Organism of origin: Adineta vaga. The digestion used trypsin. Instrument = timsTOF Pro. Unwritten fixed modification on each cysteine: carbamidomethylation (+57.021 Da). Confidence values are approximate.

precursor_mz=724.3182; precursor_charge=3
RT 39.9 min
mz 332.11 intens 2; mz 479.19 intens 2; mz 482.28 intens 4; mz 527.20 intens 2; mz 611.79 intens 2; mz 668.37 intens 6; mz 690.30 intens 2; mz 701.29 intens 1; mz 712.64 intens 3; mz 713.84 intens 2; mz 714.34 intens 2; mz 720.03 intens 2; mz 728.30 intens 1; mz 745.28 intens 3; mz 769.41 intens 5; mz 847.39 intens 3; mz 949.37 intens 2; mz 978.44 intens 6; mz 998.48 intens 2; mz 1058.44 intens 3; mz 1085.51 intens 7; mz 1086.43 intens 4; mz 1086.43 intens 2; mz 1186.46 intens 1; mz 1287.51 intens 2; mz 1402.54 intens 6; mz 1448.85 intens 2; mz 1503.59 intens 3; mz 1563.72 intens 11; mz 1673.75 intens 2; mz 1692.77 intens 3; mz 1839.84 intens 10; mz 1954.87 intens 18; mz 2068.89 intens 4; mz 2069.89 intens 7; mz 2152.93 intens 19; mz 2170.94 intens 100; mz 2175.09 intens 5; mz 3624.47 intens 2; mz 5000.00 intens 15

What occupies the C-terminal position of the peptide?
Arginine, symbol R.

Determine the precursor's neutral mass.
With 1.00728 as the proton mass, (m/z − 1.00728) × 3 = 2169.933 Da.

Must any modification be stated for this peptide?
No modification to report.

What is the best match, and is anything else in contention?
TDDFEHGFHSNDTWGHIR
P(correct): 99%
Not ruled out: nothing close

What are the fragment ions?
- 2170.94: precursor
- 1954.87: y16
- 1563.72: y13
- 1839.84: y15
- 1085.51: y9
- 2069.89: y17
- 668.37: y5
- 1402.54: b12
- 769.41: y6
- 482.28: y4
- 1086.43: b9
- 1503.59: b13
- 1058.44: a9
- 1692.77: y14
- 745.28: b6
- 714.34: y12++ 13C
- 998.48: y8
- 611.79: y10++
- 713.84: y12++
- 1287.51: b11
- 949.37: b8
- 332.11: b3